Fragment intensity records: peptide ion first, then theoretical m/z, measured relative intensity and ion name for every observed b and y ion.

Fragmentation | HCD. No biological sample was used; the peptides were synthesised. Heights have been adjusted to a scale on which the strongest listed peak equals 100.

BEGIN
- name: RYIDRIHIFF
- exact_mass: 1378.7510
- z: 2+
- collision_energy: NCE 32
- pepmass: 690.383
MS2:
166.086 = 35 [y1]; 313.155 = 16 [y2]; 320.172 = 6 [b2]; 477.767 = 45 [b7^2]
534.309 = 31 [b8^2]; 548.283 = 100 [b4]; 563.298 = 9 [y4]; 607.843 = 51 [b9^2]
832.483 = 88 [y6]; 947.510 = 13 [y7]; 1060.594 = 20 [y8]; 1223.657 = 42 [y9]
END

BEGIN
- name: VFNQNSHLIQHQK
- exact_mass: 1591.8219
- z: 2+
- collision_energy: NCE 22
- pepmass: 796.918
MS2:
275.171 = 33 [y2]; 412.230 = 39 [y3]; 540.289 = 39 [y4]; 653.373 = 24 [y5]
659.836 = 18 [b11^2]; 673.850 = 64 [y11^2]; 723.865 = 100 [b12^2]; 747.384 = 25 [y12^2]
766.457 = 16 [y6]; 903.516 = 19 [y7]; 940.464 = 22 [b8]; 990.548 = 24 [y8]
1053.548 = 50 [b9]; 1104.591 = 31 [y9]; 1181.606 = 30 [b10]; 1318.665 = 25 [b11]
END

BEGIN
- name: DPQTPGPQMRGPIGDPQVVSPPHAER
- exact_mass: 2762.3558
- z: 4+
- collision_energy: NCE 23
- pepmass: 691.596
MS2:
175.119 = 7 [y1]; 213.087 = 6 [b2]; 304.162 = 2 [y2]; 341.146 = 8 [b3]
353.685 = 25 [y6^2]; 397.201 = 11 [y7^2]; 442.193 = 49 [b4]; 446.735 = 8 [y8^2]
496.270 = 5 [y9^2]; 554.764 = 3 [b10^2]; 608.825 = 29 [y11^2]; 609.310 = 27 [y5]
666.339 = 14 [y12^2]; 688.343 = 9 [b13^2]; 706.363 = 43 [y6]; 716.854 = 9 [b14^2]
723.372 = 5 [y20^3]; 742.380 = 4 [y21^3]; 751.392 = 3 [y14^2]; 774.367 = 24 [b15^2]
774.731 = 100 [y22^3]; 793.395 = 45 [y7]; 799.918 = 3 [y15^2]; 808.413 = 23 [y23^3]
822.894 = 4 [b16^2]; 828.429 = 2 [y16^2]; 851.099 = 3 [y24^3]; 886.923 = 27 [b17^2]
892.464 = 28 [y8]; 936.457 = 13 [b18^2]; 991.532 = 6 [y9]; 1108.520 = 3 [b10]
1216.643 = 3 [y11]
END

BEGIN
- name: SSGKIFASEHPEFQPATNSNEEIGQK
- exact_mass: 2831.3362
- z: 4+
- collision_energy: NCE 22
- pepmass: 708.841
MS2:
147.113 = 3 [y1]; 275.171 = 1 [y2]; 332.193 = 9 [y3]; 360.188 = 1 [b4]
409.206 = 1 [y7^2]; 445.277 = 4 [y4]; 452.722 = 3 [y8^2]; 473.272 = 1 [b5]
509.744 = 5 [y9^2]; 515.916 = 16 [b14^3]; 522.759 = 2 [b10^2]; 548.267 = 5 [b15^3]
560.267 = 6 [y10^2]; 571.946 = 7 [b16^3]; 574.320 = 5 [y5]; 605.628 = 11 [b17^3]
620.340 = 1 [b6]; 635.807 = 5 [b12^2]; 643.643 = 1 [b18^3]; 644.312 = 6 [y12^2]
672.653 = 8 [b19^3]; 703.362 = 9 [y6]; 709.341 = 100 [b13^2]; 753.682 = 3 [b21^3]
773.370 = 52 [b14^2]; 796.696 = 1 [b22^3]; 817.405 = 7 [y7]; 821.897 = 1 [b15^2]
853.398 = 1 [b24^3]; 857.415 = 11 [b16^2]; 896.084 = 1 [b25^3]; 904.437 = 7 [y8]
907.452 = 1 [b9]; 907.939 = 4 [b17^2]; 964.961 = 2 [b18^2]; 1008.477 = 1 [b19^2]
1018.480 = 8 [y9]; 1044.511 = 1 [b10]; 1119.528 = 9 [y10]; 1190.565 = 1 [y11]
1194.541 = 1 [b22^2]; 1287.618 = 1 [y12]
END

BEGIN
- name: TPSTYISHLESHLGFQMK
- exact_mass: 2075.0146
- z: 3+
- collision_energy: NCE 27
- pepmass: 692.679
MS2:
136.075 = 4 [imm Y]; 147.113 = 9 [y1]; 199.108 = 39 [b2]; 278.153 = 8 [y2]
286.140 = 8 [b3]; 387.187 = 7 [b4]; 406.212 = 4 [y3]; 430.726 = 5 [y7^2]
444.217 = 9 [b8^2]; 474.242 = 12 [y8^2]; 500.759 = 3 [b9^2]; 538.763 = 4 [y9^2]
550.251 = 5 [b5]; 553.280 = 3 [y4]; 565.280 = 8 [b10^2]; 595.305 = 9 [y10^2]
608.796 = 2 [b11^2]; 610.302 = 28 [y5]; 663.335 = 10 [b6]; 663.835 = 20 [y11^2]
677.325 = 9 [b12^2]; 707.351 = 34 [y12^2]; 723.386 = 16 [y6]; 733.867 = 7 [b13^2]
750.367 = 2 [b7]; 762.378 = 3 [b14^2]; 763.893 = 39 [y13^2]; 835.912 = 4 [b15^2]
845.424 = 45 [y14^2]; 860.445 = 6 [y7]; 887.426 = 8 [b8]; 895.948 = 38 [y15^2]
899.942 = 9 [b16^2]; 939.464 = 100 [y16^2]; 947.477 = 10 [y8]; 965.462 = 5 [b17^2]
987.991 = 12 [y17^2]; 1076.519 = 13 [y9]; 1129.552 = 2 [b10]; 1189.603 = 7 [y10]
1326.662 = 2 [y11]; 1413.694 = 3 [y12]
END

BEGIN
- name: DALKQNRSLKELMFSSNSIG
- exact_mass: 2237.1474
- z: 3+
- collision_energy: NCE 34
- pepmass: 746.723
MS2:
187.071 = 65 [b2]; 189.123 = 100 [y2]; 276.155 = 7 [y3]; 300.155 = 25 [b3]
413.730 = 6 [b7^2]; 428.250 = 13 [b4]; 457.246 = 8 [b8^2]; 556.309 = 22 [b5]
577.836 = 23 [b10^2]; 642.357 = 46 [b11^2]; 663.342 = 29 [y12^2]; 670.352 = 7 [b6]
698.899 = 55 [b12^2]; 764.419 = 65 [b13^2]; 826.453 = 17 [b7]; 837.953 = 62 [b14^2]
881.469 = 38 [b15^2]; 924.985 = 32 [b16^2]; 982.007 = 28 [b17^2]; 1025.523 = 34 [b18^2]
1026.549 = 43 [y18^2]; 1154.664 = 9 [b10]; 1283.707 = 8 [b11]
END

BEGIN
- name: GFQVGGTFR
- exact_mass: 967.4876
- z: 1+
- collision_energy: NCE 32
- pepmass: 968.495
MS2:
175.119 = 86 [y1]; 205.097 = 28 [b2]; 322.187 = 20 [y2]; 333.156 = 100 [b3]
423.235 = 10 [y3]; 432.224 = 16 [b4]; 537.278 = 13 [y5]; 636.346 = 16 [y6]
647.315 = 13 [b7]
END

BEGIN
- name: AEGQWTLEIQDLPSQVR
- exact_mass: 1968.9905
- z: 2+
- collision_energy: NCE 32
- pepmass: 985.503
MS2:
175.119 = 13 [y1]; 201.087 = 30 [b2]; 258.108 = 7 [b3]; 274.187 = 6 [y2]
386.167 = 19 [b4]; 402.246 = 3 [y3]; 489.278 = 7 [y4]; 572.246 = 15 [b5]
586.331 = 100 [y5]; 673.294 = 7 [b6]; 699.415 = 69 [y6]; 786.378 = 6 [b7]
814.442 = 31 [y7]; 915.421 = 6 [b8]; 942.500 = 55 [y8]; 1028.505 = 3 [b9]
1055.584 = 53 [y9]; 1156.563 = 1 [b10]; 1184.627 = 56 [y10]; 1271.590 = 2 [b11]
1297.711 = 38 [y11]; 1398.759 = 47 [y12]; 1584.838 = 17 [y13]; 1769.918 = 1 [y15]
END

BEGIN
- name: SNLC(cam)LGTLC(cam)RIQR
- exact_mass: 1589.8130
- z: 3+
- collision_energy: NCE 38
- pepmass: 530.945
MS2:
175.119 = 67 [y1]; 202.082 = 61 [b2]; 303.178 = 5 [y2]; 315.166 = 34 [b3]
416.262 = 10 [y3]; 423.242 = 5 [y6^2]; 473.766 = 5 [y7^2]; 502.277 = 77 [y8^2]
558.819 = 80 [y9^2]; 638.834 = 100 [y10^2]; 695.376 = 57 [y11^2]
END

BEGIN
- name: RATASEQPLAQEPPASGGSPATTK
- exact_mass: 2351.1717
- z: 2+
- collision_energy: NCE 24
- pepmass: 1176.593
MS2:
248.160 = 6 [y2]; 349.208 = 8 [y3]; 517.298 = 29 [y5]; 616.305 = 16 [b6]
661.352 = 9 [y7]; 718.373 = 7 [y8]; 744.363 = 28 [b7]; 805.405 = 11 [y9]
954.500 = 9 [b9]; 973.495 = 7 [y11]; 1025.537 = 14 [b10]; 1070.548 = 96 [y12]
1103.540 = 9 [b23^2]; 1153.596 = 13 [b11]; 1199.590 = 15 [y13]; 1282.639 = 100 [b12]
1398.686 = 8 [y15]; 1608.823 = 13 [y17]; 1634.813 = 9 [b16]; 1835.888 = 14 [b19]
END

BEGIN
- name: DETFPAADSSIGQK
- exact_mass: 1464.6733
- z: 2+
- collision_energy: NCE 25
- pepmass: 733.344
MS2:
147.113 = 1 [y1]; 245.077 = 11 [b2]; 275.171 = 1 [y2]; 332.193 = 3 [y3]
346.124 = 25 [b3]; 445.277 = 1 [y4]; 487.251 = 32 [y10^2]; 493.193 = 4 [b4]
532.309 = 1 [y5]; 560.785 = 15 [y11^2]; 590.246 = 1 [b5]; 611.309 = 1 [y12^2]
619.341 = 3 [y6]; 661.283 = 1 [b6]; 732.320 = 1 [b7]; 734.368 = 5 [y7]
805.405 = 6 [y8]; 847.347 = 1 [b8]; 876.442 = 5 [y9]; 973.495 = 100 [y10]
1120.563 = 8 [y11]; 1221.611 = 3 [y12]
END

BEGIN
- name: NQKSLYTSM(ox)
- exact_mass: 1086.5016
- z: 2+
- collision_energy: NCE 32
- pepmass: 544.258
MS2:
166.053 = 100 [y1]; 243.109 = 16 [b2]; 253.085 = 72 [y2]; 354.133 = 17 [y3]
367.695 = 1 [b6^2]; 371.204 = 4 [b3]; 458.236 = 9 [b4]; 517.196 = 6 [y4]
571.320 = 7 [b5]; 734.383 = 9 [b6]; 835.431 = 5 [b7]; 845.407 = 12 [y7]
922.463 = 2 [b8]; 973.466 = 1 [y8]
END

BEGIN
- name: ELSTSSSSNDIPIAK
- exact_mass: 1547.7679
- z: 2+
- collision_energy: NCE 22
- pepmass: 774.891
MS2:
147.113 = 7 [y1]; 218.150 = 12 [y2]; 243.134 = 11 [b2]; 330.166 = 6 [b3]
428.287 = 100 [y4]; 518.246 = 4 [b5]; 541.371 = 6 [y5]; 559.788 = 3 [y11^2]
653.828 = 15 [y13^2]; 857.473 = 14 [y8]; 944.505 = 20 [y9]; 1031.537 = 21 [y10]
1118.569 = 14 [y11]; 1121.496 = 19 [b11]; 1219.616 = 9 [y12]; 1306.649 = 13 [y13]
END